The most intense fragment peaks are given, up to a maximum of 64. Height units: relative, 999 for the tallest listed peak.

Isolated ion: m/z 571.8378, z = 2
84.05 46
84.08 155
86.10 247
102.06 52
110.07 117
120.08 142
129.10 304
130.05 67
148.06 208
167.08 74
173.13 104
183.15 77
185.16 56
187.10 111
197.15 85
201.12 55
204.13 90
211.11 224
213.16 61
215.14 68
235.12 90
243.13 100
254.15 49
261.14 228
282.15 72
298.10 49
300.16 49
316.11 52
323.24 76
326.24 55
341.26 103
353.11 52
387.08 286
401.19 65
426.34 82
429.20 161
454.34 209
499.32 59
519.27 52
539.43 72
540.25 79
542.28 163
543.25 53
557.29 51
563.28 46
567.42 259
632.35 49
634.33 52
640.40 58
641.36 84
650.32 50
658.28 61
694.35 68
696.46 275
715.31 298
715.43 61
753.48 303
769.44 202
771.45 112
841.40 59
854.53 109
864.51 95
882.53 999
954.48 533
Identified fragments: y1 +E = 148.06, y2 +L = 261.14, b3 +KLV = 341.26, b4 +I = 454.34, b5 +L = 567.42, b6 +E = 696.46, b7 +G = 753.48, b8 +E = 882.53, y1-H2O = 130.05, y2-H2O = 243.13, y4-H2O = 429.20, b3-H2O = 323.24, b8-H2O = 864.51, a4 = 426.34, a5 = 539.43, a8 = 854.53, LEG-H2O internal = 282.15, EGE-H2O internal = 298.10, LEG internal = 300.16, EGE internal = 316.11, LVI internal = 326.24, imm(E-H2O) = 84.05, imm(K-NH3) = 84.08, imm(L/I) = 86.10, imm(E) = 102.06
Peptide call: KLVILEGELE [99%]
Mods: none | Explained intensity: 49% | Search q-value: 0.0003 | Measured neutral mass: 1141.661 Da

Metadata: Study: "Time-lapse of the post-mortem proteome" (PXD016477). The sample comes from Mus musculus. Sample details: strain: CBB6F1; material: mandible (dentary); genotype: wild type; treatment: post-mortem at 21 °C; time: 24 h post-mortem. Cleavage enzyme: trypsin. The mass spectrometer was Q Exactive.